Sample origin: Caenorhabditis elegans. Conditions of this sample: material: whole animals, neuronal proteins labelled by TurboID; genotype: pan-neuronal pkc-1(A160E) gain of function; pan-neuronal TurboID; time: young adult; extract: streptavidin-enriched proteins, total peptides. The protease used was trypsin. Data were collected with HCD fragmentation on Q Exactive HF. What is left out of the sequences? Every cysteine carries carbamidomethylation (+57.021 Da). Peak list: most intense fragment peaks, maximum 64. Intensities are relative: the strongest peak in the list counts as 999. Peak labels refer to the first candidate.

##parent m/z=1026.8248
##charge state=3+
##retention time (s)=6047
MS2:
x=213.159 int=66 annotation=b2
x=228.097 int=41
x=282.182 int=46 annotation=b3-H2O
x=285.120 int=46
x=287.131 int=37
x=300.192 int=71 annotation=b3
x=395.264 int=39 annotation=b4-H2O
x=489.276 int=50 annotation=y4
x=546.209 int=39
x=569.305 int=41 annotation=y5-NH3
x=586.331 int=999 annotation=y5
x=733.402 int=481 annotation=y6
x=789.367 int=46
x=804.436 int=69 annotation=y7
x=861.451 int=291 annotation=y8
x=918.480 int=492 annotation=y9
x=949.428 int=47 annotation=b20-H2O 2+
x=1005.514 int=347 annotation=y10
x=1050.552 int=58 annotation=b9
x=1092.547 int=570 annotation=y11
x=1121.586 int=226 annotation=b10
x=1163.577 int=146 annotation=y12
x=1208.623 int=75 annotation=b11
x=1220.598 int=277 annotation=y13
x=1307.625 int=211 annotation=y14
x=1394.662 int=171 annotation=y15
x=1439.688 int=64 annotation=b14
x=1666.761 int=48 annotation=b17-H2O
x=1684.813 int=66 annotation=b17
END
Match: LVSILEEHEASSGSSSASSGASSGGAFPSNIR
Match confidence: 0.99
Lower-ranked matches: none
PTMs: none | Precursor mass error: -0.4 ppm | Backbone bonds with an ion: 18 of 31 | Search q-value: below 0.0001 | Source protein: SCP2 domain-containing protein (dhs-28, Q21481) | Organism: Caenorhabditis elegans